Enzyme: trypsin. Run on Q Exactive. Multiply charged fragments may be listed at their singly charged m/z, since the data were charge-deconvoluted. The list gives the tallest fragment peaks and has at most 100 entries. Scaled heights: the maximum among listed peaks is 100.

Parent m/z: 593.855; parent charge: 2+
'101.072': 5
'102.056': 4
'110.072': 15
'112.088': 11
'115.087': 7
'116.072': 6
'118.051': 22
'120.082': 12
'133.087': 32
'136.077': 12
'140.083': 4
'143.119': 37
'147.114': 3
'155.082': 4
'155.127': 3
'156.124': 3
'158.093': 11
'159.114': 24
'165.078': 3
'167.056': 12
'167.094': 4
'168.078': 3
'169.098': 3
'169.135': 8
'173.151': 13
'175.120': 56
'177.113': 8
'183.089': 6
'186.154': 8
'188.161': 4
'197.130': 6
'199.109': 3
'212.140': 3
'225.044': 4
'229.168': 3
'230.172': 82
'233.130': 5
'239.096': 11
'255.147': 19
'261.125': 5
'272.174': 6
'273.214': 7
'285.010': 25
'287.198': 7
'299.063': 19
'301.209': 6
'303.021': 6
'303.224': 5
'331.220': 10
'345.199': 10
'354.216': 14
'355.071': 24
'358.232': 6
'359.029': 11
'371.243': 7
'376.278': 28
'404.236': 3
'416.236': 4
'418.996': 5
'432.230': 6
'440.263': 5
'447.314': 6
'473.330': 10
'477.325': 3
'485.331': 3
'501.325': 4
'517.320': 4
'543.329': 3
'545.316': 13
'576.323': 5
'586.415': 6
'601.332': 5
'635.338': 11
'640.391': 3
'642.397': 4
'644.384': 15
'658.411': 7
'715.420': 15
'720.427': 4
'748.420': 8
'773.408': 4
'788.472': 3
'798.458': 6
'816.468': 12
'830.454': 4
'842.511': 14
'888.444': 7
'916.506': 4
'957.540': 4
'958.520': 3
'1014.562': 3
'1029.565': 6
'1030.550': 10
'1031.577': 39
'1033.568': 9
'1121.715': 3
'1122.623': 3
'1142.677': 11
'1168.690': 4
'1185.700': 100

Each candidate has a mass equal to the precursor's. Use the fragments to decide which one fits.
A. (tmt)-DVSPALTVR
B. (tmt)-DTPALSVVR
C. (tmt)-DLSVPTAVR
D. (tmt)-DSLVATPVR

D, namely (tmt)-DSLVATPVR. Matching the b and y ions to the spectrum gives 3 for A, 3 for B, 7 for C and 11 for D.

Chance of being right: 99%
Fragment matches:
  112.088 immonium R-17
  158.093 y1-17
  175.120 y1
  230.172 whole tag
  345.199 b1
  354.216 y3-17
  371.243 y3
  404.236 a2
  432.230 b2
  517.320 a3
  543.329 y5
  545.316 b3
  642.397 y6
  644.384 b4
  715.420 b5
  788.472 a6
  798.458 b6-18
  816.468 b6
  842.511 y8